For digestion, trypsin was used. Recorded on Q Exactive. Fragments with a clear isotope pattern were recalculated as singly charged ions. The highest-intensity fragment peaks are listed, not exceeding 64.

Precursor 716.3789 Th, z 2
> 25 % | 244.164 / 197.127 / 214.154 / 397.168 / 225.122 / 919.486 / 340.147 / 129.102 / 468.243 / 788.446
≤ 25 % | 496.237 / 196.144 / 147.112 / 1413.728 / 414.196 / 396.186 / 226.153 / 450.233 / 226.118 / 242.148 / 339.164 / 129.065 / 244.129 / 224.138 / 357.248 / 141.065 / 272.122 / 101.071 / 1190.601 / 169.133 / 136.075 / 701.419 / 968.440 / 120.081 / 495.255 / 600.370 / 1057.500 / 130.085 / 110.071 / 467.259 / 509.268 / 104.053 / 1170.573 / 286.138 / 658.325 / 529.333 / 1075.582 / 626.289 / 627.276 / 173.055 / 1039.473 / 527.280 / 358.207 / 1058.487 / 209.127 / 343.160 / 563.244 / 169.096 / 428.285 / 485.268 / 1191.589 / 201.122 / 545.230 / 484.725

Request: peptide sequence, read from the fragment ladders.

The neutral mass of the precursor (m/z 716.3789, 2+) is 1430.743 Da.

y ladder from the C-terminus, baseline water + proton = 19.018:
y1 147.112: +128.094 = K
y2 244.164: +97.052 = P
y3 357.248: +113.084 = L/I
y4 428.285: +71.037 = A
y5 529.333: +101.048 = T
y6 600.370: +71.037 = A
y7 701.419: +101.049 = T
y8 788.446: +87.027 = S
y9 919.486: +131.040 = M
y(n) 1075.582: +156.096 = possibly R, or G + V
y(n) 1190.601: +115.019 = D
Subtract the last y ion from the whole peptide (MH+): 241.15 = possibly L/I + Q

b ions, from the N-terminus, starting at a proton (1.007):
b2 242.148: +241.141 = possibly L/I + Q
b4 414.196: +172.048 = possibly D + G

Between the cleavages of b 414.196 and y 1075.582, by the precursor mass: 57.02 = G
Between the cleavages of b 414.196 and y 919.486, by the precursor mass: 99.08 = V

These singly charged ions give only part of the sequence: [gap 241.141]DGVMSTATALPK. L = Leu or Ile.

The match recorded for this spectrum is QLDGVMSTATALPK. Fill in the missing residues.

QL weighs 241.143, for the gap of 241.141.
The peptide's calculated mass is 1430.744 Da.

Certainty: 99%
Peak labels: {"244.164": "y2", "214.154": "a2", "397.168": "b4-NH3", "225.122": "b2-NH3", "919.486": "y9", "340.147": "b3-NH3", "129.102": "y1-H2O", "788.446": "y8", "496.237": "b5-NH3", "147.112": "y1", "414.196": "b4", "396.186": "b4-H2O", "226.153": "y2-H2O", "226.118": "internal-ATA-H2O", "242.148": "b2", "339.164": "b3-H2O", "244.129": "internal-ATA", "224.138": "b2-H2O", "357.248": "y3", "272.122": "internal-DGV", "101.071": "a1", "1190.601": "y12", "701.419": "y7", "495.255": "b5-H2O", "600.370": "y6", "1057.500": "b11-H2O", "130.085": "y1-NH3", "104.053": "imm. M", "1170.573": "b12-H2O", "286.138": "internal-LDG", "529.333": "y5", "1075.582": "y11", "626.289": "b6-H2O", "627.276": "b6-NH3", "173.055": "internal-DG", "1058.487": "b11-NH3", "428.285": "y4"}